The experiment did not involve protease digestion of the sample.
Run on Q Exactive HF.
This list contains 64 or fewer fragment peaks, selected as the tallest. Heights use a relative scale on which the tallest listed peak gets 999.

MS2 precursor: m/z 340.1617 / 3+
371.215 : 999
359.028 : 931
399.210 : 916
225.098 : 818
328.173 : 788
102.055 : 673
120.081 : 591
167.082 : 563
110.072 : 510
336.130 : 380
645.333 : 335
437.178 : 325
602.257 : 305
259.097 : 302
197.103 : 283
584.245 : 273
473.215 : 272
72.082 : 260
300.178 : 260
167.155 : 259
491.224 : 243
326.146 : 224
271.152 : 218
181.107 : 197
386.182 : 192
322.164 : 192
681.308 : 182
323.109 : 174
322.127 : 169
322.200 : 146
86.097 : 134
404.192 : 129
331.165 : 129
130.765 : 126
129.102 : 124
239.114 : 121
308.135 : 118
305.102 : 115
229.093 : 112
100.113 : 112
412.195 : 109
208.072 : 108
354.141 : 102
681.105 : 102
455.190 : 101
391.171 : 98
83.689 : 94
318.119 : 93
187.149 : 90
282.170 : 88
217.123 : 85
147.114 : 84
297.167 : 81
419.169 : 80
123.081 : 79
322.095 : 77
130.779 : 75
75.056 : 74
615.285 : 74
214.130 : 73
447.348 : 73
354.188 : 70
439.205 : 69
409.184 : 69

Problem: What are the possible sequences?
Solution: GRGGAESHTF (confidence 99%)

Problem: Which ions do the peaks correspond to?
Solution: 371.215 [a5], 399.210 [b5], 328.173 [b4], 102.055 [imm(E)], 120.081 [imm(F)], 110.072 [imm(H)], 336.130 [internal ESH-H2O], 602.257 [y5-H2O], 197.103 [b2-NH3], 473.215 [y4-H2O], 300.178 [a4], 491.224 [y4], 326.146 [internal SHT], 271.152 [b3], 386.182 [y3-H2O], 404.192 [y3], 308.135 [internal SHT-H2O], 354.141 [internal ESH], 455.190 [internal ESHT], 615.285 [b7], 214.130 [b2]

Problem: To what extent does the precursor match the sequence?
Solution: Taking 340.1615 as the calculated m/z, the error equals +0.5 ppm.

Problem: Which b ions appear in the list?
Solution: b2, b3, b4, b5 and b7.